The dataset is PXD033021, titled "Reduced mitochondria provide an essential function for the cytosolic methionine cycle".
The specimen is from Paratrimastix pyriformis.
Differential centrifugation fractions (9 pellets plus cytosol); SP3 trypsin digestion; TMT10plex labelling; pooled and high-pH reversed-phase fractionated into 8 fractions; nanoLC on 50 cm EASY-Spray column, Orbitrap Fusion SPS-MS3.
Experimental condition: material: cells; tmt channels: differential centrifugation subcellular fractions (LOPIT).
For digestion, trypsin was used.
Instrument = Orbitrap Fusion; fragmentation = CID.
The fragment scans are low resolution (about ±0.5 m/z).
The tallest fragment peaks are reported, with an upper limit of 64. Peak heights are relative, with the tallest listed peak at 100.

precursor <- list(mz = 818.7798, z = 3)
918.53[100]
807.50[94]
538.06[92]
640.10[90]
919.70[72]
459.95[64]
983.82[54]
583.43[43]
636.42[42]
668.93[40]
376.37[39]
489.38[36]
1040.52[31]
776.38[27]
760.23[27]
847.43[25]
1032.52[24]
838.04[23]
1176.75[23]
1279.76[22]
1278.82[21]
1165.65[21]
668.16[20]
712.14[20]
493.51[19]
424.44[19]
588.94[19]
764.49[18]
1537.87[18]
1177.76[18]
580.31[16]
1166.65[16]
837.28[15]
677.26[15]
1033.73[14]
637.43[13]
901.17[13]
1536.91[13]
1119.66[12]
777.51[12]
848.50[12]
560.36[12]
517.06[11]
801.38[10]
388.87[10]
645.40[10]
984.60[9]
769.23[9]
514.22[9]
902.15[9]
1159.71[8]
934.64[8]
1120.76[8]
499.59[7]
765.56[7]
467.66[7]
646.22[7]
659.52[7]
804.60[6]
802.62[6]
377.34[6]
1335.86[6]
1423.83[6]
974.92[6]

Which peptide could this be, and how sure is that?
[TMT6plex]-GNIYVASC[Carbamidomethyl]AIGSNPGQFLK[TMT6plex]
Match confidence: very strong

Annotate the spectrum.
[(918.53, "y6"), (640.10, "b10++"), (919.70, "y6 iso1"), (459.95, "y6++"), (983.82, "b17++"), (583.43, "b9++"), (636.42, "y3"), (376.37, "y1"), (489.38, "y2"), (1040.52, "b18++"), (776.38, "b5"), (847.43, "b6"), (1032.52, "y7"), (1176.75, "y9"), (1278.82, "b10"), (1165.65, "b9"), (668.16, "b11++"), (712.14, "b12++"), (424.44, "b6++"), (588.94, "y9++"), (764.49, "y4"), (1177.76, "y9 iso1"), (1166.65, "b9 iso1"), (677.26, "b4"), (637.43, "y3 iso1"), (901.17, "b16-H2O++"), (1536.91, "b13"), (1119.66, "y8"), (777.51, "b5 iso1"), (848.50, "b6 iso1"), (560.36, "y8++"), (517.06, "y7++"), (388.87, "b5++"), (645.40, "y10++"), (769.23, "b13++"), (514.22, "b3"), (934.64, "b7"), (1120.76, "y8 iso1"), (765.56, "y4 iso1"), (377.34, "y1 iso1"), (1335.86, "b11")]